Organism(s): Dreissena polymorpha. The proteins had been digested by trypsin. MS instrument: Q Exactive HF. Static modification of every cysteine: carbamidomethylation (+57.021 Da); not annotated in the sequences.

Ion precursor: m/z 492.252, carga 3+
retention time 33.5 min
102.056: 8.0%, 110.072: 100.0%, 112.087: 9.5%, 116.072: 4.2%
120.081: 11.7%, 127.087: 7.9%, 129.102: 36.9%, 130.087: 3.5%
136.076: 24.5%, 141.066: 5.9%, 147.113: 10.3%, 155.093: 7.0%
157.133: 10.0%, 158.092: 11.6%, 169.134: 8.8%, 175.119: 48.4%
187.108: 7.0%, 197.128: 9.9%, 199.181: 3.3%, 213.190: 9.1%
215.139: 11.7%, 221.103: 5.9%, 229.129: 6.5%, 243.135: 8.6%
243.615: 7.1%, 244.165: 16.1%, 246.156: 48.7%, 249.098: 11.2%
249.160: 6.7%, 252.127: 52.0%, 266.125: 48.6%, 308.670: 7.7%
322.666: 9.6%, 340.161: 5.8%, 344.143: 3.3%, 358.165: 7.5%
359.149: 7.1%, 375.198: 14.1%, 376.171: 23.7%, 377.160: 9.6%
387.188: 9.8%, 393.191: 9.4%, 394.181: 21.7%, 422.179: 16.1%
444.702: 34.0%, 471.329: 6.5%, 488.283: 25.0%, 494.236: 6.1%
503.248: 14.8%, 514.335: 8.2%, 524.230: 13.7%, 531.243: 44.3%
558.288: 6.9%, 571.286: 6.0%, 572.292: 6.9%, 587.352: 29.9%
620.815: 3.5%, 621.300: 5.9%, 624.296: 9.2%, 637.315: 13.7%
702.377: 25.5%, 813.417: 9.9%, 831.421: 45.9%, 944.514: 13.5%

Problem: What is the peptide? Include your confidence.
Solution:
- HQQHIEDVLEAR	confident, 99%

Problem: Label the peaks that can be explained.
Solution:
175.12,y1 +R
246.16,y2 +A
375.20,y3 +E
488.28,y4 +L
587.35,y5 +V
702.38,y6 +D
831.42,y7 +E
944.51,y8 +I
266.13,b2 +HQ
394.18,b3 +Q
531.24,b4 +H
322.67,b5++ +I
387.19,b6++ +E
444.70,b7++ +D
494.24,b8++ +V
158.09,y1-NH3
229.13,y2-NH3
813.42,y7-H2O
249.10,b2-NH3
376.17,b3-H2O
377.16,b3-NH3
503.25,a4
215.14,int(IE-CO)
243.14,int(IE)
344.14,int(EDV)
102.06,immonium E
110.07,immonium H
112.09,immonium R-NH3

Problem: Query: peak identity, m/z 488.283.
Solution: m/z 488.283 = y4; the last 4 residues (LEAR), charge 1+.

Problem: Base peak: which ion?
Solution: m/z 110.072: immonium H, the immonium ion of histidine.